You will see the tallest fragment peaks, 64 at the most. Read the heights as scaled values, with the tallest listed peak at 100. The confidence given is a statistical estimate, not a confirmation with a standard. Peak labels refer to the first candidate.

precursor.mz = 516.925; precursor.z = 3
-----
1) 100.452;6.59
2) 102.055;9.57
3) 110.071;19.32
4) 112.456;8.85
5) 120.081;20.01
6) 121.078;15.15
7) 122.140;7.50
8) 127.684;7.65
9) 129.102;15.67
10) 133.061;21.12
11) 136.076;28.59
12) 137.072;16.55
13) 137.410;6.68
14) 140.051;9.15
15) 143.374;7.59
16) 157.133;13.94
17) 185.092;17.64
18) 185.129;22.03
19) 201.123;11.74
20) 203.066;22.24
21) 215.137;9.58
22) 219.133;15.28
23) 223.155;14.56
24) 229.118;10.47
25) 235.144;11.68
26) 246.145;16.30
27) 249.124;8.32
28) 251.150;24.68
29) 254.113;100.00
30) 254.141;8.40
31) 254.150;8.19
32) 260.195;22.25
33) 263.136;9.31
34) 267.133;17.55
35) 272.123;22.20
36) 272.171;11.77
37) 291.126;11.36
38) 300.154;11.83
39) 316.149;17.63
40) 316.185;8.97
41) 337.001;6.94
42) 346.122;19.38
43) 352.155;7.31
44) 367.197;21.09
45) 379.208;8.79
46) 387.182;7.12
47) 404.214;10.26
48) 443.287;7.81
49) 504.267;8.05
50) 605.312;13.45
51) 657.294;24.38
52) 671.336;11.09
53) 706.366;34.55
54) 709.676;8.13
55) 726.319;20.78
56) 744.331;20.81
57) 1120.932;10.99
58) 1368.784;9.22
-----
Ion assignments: y_2 +LK = 260.20, y_4 +ED = 504.27, y_5 +T = 605.31, y_6 +T = 706.37, b_2 +HL = 251.15, b_4 +AG = 379.21, b_6 +YD = 657.29, b_7 +S = 744.33, y_1-H2O = 129.10, b_7-H2O = 726.32, a_2 = 223.16, internal-TED = 346.12, imm(E) = 102.06, imm(H) = 110.07, imm(Y) = 136.08
Proposed peptide: HLAGYDSVTTEDLK - almost certain
Cleavages seen: 8 of 13
Source protein: transketolase (LOC112282252, A0A2K1KHY8)
Protein positions: 161-174
Observed mass: 1547.753 Da
Termini: one end was not made by the enzyme

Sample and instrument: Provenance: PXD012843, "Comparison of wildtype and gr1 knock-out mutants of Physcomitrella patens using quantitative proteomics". The sample originates from Physcomitrium patens. The sample: material: protonema; treatment: high light; time: 1 h; mixed genotypes: wild type background (plastid roGFP2 sensor line) and gr1 knockout. The protease here was trypsin. Peptides were fragmented with HCD and the spectra were recorded on Q Exactive.